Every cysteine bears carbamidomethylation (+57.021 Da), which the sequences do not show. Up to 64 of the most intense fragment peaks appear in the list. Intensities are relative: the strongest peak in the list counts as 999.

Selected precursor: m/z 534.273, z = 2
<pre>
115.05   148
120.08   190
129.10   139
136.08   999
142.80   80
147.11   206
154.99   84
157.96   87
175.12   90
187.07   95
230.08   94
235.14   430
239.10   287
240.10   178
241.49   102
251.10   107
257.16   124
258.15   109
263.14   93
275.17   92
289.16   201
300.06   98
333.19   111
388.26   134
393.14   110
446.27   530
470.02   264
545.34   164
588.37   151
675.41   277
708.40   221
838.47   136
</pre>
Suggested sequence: (carb)-ADYSSILQK
Confidence in the match: 0.85
Close rivals: something else 0.15
Elemental formula: C46H74N12O17
Calculated mass: 1066.5295 Da
Cleavages seen: 7 of 8
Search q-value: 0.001
From protein: Formin-binding protein 1 (FNBP1, Q96RU3)
Residues: 188-196
Neutral mass: 1066.531 Da
Residues whose order the peaks leave open: S5-I6
Matched peaks:
  147.11 y(1)
  275.17 y(2)
  388.26 y(3)
  588.37 y(5)
  675.41 y(6)
  838.47 y(7)
  115.05 b(1)
  230.08 b(2)
  393.14 b(3)
  129.10 y(1)-H2O
  257.16 y(2)-H2O
  258.15 y(2)-NH3
  251.10 int YS
  136.08 immonium Y

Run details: Species of origin: Homo sapiens. Conditions of this sample: strain: OSU-CLL; material: cells; treatment: alkyne-tagged analog 19; time: 2 h; extract: click-chemistry biotin azide streptavidin pull-down, tryptic digest. Proteins were digested with trypsin. Tandem mass spectra were obtained on Orbitrap Fusion Lumos by means of HCD fragmentation.